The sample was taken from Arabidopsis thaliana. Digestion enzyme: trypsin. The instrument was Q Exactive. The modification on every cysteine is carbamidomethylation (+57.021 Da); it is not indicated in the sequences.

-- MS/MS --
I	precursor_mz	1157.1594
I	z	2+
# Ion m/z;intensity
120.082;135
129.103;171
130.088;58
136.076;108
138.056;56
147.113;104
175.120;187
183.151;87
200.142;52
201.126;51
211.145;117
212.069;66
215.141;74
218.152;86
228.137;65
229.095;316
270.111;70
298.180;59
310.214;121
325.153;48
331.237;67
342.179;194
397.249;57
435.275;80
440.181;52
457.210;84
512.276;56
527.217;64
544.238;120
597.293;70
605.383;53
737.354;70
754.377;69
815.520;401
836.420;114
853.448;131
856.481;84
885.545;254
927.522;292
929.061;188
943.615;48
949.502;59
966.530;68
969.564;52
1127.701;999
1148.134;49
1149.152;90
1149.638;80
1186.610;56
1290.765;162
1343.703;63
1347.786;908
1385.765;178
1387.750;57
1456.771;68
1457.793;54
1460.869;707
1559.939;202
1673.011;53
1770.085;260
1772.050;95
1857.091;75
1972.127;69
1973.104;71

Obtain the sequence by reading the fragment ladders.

The precursor ion at m/z 1157.1594 carries charge 2+, so its neutral mass is 2312.304 Da.

y fragments, read from the C-terminus, starting with one water and one proton (19.018):
y1 175.120: +156.102 = R
y3 435.275: +260.155 = possibly F + L/I (order not shown)
y5 605.383: +170.108 = possibly A + V, or G + L/I (order not shown)
y7 815.520: +210.137 = possibly L/I + P (order not shown)
y8 943.615: +128.095 = K
y10 1127.701: +184.086 = possibly P + S (order not shown)
y11 1290.765: +163.064 = Y
y12 1347.786: +57.021 = G
y13 1460.869: +113.083 = L/I
y14 1559.939: +99.070 = V
y15 1673.011: +113.072 = L/I
y17 1857.091: +184.080 = possibly P + S (order not shown)
y18 1972.127: +115.036 = D
Taking the last y ion from MH+ leaves 341.18 = residues left unassigned

b series, N-terminal end first, starting from the mass of a proton (1.007):
b2 229.095: +228.088 = possibly M + P, or N + N (order not shown)
b3 342.179: +113.084 = L/I
b4 457.210: +115.031 = D
b5 544.238: +87.028 = S
b7 754.377: +210.139 = possibly L/I + P (order not shown)
b8 853.448: +99.071 = V
b9 966.530: +113.082 = L/I
b11 1186.610: +220.080 = possibly G + Y (order not shown)

From b 544.238, y 1673.011 and the neutral mass: 97.07 = P

So far the sequence reads [228.088 Da]LDSPLVLGY[184.086 Da]K[210.137 Da][170.108 Da][260.155 Da]R, with masses in place of the unread parts. L is written for L/I.

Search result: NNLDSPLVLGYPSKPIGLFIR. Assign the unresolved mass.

228.088: NN, 228.086 by calculation
184.086: PS, 184.085 by calculation
210.137: PI, 210.137 by calculation
170.108: GL, 170.106 by calculation
260.155: FI, 260.152 by calculation
Calculated mass 2312.289 Da; observed 2312.304 Da.

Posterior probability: 99%
Ions assigned: 120.08 is immonium F, 136.08 is immonium Y, 175.12 is y1, 183.15 is int PL-CO, 200.14 is int NL-CO, 211.15 is int PL, 212.07 is b2-NH3, 228.14 is int NL, 229.10 is b2, 298.18 is int SPL, 310.21 is int PLV, 325.15 is b3-NH3, 342.18 is b3, 397.25 is int SPLV, 435.28 is y3, 440.18 is b4-NH3, 457.21 is b4, 527.22 is b5-NH3, 544.24 is b5, 605.38 is y5, 737.35 is b7-NH3, 754.38 is b7, 815.52 is y7, 836.42 is b8-NH3, 853.45 is b8, 885.55 is y16^2, 929.06 is y17^2, 943.62 is y8, 949.50 is b9-NH3, 966.53 is b9, 1127.70 is y10, 1186.61 is b11, 1290.77 is y11, 1347.79 is y12, 1460.87 is y13, 1559.94 is y14, 1673.01 is y15, 1770.09 is y16, 1857.09 is y17, 1972.13 is y18